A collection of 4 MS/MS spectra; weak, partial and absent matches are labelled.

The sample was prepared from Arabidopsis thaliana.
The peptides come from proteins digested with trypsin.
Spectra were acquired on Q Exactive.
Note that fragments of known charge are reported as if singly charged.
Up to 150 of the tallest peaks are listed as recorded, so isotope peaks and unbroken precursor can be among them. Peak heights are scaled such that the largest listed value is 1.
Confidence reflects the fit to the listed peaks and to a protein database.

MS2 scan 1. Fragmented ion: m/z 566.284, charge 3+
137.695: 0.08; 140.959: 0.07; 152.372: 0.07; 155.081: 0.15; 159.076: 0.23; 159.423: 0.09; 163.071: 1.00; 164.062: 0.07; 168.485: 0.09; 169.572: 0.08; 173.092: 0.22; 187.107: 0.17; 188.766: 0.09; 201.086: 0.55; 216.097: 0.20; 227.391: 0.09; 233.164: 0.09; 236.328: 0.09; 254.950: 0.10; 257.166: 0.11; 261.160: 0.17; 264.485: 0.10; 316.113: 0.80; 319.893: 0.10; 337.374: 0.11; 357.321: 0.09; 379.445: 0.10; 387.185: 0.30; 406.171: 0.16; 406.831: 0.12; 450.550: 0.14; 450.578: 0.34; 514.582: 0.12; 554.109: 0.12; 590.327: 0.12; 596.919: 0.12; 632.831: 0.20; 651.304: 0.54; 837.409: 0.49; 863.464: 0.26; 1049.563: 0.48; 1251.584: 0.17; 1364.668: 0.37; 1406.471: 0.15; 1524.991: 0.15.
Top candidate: AEDVSVAEAIHEIVASG, probability 90%
Residues whose order the peaks leave open: A1-E2, V4-E12, V14-A15, S16-G17
Marked peaks: 163.07 y2, 173.09 a2, 201.09 b2, 216.10 y3-18, 316.11 b3, 387.19 SVAE internal, 632.83 y13-18^2, 1251.58 b12, 1364.67 b13

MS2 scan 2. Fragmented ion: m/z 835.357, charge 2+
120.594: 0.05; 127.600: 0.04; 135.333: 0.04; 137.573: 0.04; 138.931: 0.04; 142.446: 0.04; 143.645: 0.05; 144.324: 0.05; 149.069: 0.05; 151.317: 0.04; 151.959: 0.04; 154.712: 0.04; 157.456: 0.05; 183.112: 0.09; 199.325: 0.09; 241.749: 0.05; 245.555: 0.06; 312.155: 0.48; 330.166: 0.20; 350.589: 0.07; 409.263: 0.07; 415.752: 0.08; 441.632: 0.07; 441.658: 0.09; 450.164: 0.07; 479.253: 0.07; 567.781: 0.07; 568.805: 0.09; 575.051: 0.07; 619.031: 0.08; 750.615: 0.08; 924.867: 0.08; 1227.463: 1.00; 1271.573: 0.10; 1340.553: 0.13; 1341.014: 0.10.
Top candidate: LSELSDDEDFDEQK, probability 60%
Marked peaks: 183.11 b2-18, 312.16 b3-18, 330.17 b3, 1227.46 y10, 1340.55 y11

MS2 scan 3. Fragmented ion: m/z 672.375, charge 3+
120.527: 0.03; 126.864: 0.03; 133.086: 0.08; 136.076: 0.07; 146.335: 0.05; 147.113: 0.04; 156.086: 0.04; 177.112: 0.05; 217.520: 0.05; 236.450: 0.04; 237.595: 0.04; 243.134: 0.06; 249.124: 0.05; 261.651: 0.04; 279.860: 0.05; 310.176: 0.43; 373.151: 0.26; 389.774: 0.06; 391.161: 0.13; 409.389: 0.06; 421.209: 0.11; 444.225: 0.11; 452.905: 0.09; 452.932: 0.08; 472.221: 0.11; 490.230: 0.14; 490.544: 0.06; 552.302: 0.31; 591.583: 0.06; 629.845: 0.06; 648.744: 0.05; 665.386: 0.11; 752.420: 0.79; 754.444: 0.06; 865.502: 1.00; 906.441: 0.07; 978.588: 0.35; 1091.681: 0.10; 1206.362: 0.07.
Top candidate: EFNVIGYTLLLSLIEYK, probability 99%
Residues whose order the peaks leave open: E1-N3, I5-T8, I14-E15
Marked peaks: 136.08 imm(Y), 147.11 y1, 243.13 IE internal, 249.12 a2, 310.18 y2, 373.15 b3-18, 391.16 b3, 421.21 y3-18, 472.22 b4-18, 490.23 b4, 552.30 y4, 665.39 y5, 752.42 y6, 754.44 y13-18^2, 865.50 y7, 906.44 b8-18, 978.59 y8, 1091.68 y9

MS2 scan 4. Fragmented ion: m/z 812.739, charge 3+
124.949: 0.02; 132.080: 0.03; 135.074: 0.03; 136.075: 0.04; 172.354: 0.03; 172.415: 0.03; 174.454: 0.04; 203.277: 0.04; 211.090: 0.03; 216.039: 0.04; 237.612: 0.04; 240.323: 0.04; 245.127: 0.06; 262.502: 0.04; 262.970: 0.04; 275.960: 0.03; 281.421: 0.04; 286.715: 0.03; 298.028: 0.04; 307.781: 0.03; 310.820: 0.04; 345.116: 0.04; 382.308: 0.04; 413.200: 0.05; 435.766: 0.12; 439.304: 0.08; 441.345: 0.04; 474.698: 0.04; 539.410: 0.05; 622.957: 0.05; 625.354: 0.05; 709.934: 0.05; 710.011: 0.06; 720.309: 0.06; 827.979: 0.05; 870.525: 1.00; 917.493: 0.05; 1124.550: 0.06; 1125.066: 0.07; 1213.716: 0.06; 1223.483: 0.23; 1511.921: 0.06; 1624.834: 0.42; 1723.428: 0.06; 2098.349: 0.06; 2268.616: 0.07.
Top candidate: TSDADNPADHQAPFVPSVEVLVK, probability 60%
Marked peaks: 245.13 PF internal, 413.20 PSVE internal, 435.77 y8^2, 625.35 PSVEVL internal, 870.53 y8, 1124.55 y21^2, 1213.72 y11, 1223.48 b12